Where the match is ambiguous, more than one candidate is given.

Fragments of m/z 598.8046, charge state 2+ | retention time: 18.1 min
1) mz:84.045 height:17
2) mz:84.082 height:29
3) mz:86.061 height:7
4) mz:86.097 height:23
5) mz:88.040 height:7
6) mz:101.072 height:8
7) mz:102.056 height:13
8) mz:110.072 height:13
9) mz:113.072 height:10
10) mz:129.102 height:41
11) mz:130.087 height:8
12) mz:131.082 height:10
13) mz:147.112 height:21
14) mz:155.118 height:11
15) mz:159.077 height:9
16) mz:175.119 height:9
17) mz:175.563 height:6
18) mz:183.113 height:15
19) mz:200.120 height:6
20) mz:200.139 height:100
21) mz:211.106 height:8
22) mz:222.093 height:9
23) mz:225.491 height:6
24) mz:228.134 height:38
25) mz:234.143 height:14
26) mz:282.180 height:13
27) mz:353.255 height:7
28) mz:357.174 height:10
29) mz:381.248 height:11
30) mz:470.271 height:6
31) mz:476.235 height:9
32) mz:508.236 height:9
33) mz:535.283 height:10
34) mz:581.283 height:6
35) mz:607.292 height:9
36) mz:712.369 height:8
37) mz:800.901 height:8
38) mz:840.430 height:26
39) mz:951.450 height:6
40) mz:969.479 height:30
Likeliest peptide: NLEGANQHVSK
Match probability: 0.99
Elemental formula: C49H81N17O18
Cleavages seen: 6 of 10
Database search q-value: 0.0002
Protein's organism: Homo sapiens
Precursor neutral mass: 1195.595 Da
Order taken from the database: N1-L2, G4-A5, N6-Q7, H8-V9
Interpreted peaks: 200.139 = a2, 129.102 = y1-H2O, 228.134 = b2, 969.479 = y9, 84.082 = imm. K-NH3, 840.430 = y8, 86.097 = imm. L/I, 147.112 = y1, 84.045 = imm. E-H2O, 234.143 = y2, 102.056 = imm. E, 110.072 = imm. H, 357.174 = b3, 476.235 = y9-H2O++, 101.072 = imm. Q, 130.087 = y1-NH3, 211.106 = b2-NH3, 712.369 = y6, 470.271 = y4, 951.450 = y9-H2O

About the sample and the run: Source organism: Homo sapiens. Experimental condition: strain: HEK293; material: cell lysate; extract: GFP-Trap affinity pull-down. Protein digestion was performed with trypsin. MS2 spectra: HCD, acquired on Q Exactive HF-X.